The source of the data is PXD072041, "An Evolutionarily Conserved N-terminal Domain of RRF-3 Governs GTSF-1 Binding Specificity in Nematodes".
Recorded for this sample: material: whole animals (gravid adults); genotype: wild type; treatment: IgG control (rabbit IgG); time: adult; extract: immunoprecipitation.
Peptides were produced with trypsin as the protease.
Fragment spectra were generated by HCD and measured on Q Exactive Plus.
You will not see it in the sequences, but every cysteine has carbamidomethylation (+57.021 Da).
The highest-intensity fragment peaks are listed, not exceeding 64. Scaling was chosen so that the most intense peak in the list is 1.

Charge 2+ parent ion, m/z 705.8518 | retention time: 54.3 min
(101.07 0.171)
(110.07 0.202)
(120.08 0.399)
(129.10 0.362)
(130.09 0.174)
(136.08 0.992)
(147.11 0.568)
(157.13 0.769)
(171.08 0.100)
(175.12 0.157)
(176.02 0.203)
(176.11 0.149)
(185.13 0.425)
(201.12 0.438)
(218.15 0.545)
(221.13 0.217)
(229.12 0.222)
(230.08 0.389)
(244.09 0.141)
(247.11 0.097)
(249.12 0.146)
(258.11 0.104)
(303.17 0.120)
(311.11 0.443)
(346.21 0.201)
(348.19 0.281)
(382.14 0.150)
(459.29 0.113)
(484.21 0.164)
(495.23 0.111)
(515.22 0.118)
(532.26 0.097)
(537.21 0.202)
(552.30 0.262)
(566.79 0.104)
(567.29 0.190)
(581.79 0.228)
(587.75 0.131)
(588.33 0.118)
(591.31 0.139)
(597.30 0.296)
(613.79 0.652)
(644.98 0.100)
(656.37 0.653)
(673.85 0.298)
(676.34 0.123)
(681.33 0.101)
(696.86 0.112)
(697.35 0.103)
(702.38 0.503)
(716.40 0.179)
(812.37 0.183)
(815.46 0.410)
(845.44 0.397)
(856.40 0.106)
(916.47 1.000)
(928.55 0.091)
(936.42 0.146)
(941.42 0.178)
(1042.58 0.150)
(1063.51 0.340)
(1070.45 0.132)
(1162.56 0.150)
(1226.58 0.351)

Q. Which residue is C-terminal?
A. Lysine, symbol K.

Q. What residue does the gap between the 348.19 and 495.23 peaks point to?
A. Gap: 147.04 | Match: methionine (M) with oxidation | Residue mass: 147.04

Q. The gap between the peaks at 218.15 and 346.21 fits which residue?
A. Here the gap is 128.06, a match for glutamine (Q) with its residue mass of 128.06.

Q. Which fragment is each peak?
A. {"147.11": "y1 +K", "218.15": "y2 +A", "346.21": "y3 +Q", "459.29": "y4 +L", "588.33": "y5 +E", "716.40": "y6 +Q", "845.44": "y7 +E", "916.47": "y8 +A", "1063.51": "y9 +M(ox)", "532.26": "y9^2", "1226.58": "y10 +Y", "613.79": "y10^2", "185.13": "b2 +AI", "348.19": "b3 +Y", "495.23": "b4 +M(ox)", "129.10": "y1-H2O", "130.09": "y1-NH3", "201.12": "y2-NH3", "581.79": "y10-CH4SO^2", "157.13": "a2", "673.85": "prec-CH4SO^2", "696.86": "prec-H2O^2", "697.35": "prec-NH3^2", "258.11": "int(EQ)", "311.11": "int(YM(ox))", "382.14": "int(YM(ox)A)", "101.07": "Imm-Q", "136.08": "Imm-Y"}

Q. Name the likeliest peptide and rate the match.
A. AIYM(ox)AEQELQAK
How sure: 0.99
Could also be: none

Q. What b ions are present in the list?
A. b2, b3 and b4.

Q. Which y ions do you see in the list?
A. y1, y2, y3, y4, y5, y6, y7, y8, y9 and y10.

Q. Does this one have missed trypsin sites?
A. There are none.